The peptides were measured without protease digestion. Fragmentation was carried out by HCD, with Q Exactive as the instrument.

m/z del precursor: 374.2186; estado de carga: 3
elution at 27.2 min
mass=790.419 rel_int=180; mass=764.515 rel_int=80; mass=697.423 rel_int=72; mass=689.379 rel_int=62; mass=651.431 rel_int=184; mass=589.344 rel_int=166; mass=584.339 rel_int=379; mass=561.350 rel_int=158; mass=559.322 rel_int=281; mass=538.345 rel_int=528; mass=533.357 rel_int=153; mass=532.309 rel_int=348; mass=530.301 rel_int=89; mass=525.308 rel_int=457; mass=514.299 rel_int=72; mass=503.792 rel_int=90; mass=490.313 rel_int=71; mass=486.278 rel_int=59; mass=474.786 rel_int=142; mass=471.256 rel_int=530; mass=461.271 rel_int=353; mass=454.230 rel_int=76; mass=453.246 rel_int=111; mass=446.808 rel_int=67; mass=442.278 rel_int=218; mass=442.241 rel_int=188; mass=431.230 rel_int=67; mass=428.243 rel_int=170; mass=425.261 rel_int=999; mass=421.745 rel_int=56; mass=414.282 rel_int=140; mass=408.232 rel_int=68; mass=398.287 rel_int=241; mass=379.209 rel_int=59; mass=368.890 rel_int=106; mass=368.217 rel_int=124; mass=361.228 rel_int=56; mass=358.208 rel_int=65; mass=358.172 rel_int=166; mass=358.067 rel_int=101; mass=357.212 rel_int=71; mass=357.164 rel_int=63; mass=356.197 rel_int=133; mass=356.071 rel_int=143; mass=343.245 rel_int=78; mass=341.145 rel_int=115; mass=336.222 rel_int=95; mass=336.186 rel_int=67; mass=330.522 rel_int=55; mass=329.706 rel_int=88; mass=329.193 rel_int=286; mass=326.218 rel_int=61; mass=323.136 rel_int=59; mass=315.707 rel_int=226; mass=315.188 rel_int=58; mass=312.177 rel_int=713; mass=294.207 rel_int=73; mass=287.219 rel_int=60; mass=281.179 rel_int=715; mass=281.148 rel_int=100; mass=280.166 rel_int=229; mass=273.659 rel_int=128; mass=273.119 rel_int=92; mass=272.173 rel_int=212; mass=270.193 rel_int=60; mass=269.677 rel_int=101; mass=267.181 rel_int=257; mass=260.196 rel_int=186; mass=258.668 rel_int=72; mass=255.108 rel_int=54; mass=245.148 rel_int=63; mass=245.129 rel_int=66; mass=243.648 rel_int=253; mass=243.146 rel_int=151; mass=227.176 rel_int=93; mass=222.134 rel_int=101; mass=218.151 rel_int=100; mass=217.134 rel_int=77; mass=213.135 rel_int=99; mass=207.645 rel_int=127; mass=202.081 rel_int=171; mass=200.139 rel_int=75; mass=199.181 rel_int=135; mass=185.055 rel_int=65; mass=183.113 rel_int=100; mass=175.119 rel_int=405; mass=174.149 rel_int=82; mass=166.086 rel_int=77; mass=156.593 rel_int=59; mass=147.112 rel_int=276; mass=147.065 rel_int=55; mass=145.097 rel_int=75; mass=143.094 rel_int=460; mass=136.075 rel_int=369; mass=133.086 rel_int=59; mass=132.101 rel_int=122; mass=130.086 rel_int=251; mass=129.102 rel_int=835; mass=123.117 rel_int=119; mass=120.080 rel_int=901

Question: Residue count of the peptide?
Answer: The peptide is 10 residues long.

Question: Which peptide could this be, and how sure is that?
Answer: {"ATRIFASNLK": "confident"}

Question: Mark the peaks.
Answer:
ion	m/z
immonium F	120.08
y1-H2O	129.10
y1-NH3	130.09
a2	145.10
y1	147.11
y4-H2O 2+	222.13
internal ASN-H2O	255.11
y2	260.20
internal ASN	273.12
b3	329.19
y3-NH3	357.21
parent-H2O 3+	368.22
a4	414.28
b8 2+	431.23
b4	442.28
y4	461.27
y8 2+	474.79
y5-H2O	514.30
y9 2+	525.31
y5	532.31
a5	561.35
b5	589.34

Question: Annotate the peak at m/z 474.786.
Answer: Ion y8 2+ is the peak at m/z 474.786: the last 8 residues (RIFASNLK), charge 2+.

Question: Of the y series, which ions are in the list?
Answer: y1, y2, y4, y5, y8 and y9.

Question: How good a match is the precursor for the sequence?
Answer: Against the calculated m/z of 374.2206, the error is -5.4 ppm.

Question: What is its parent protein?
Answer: Bystin (BYSL, Q13895), residues 233 to 242.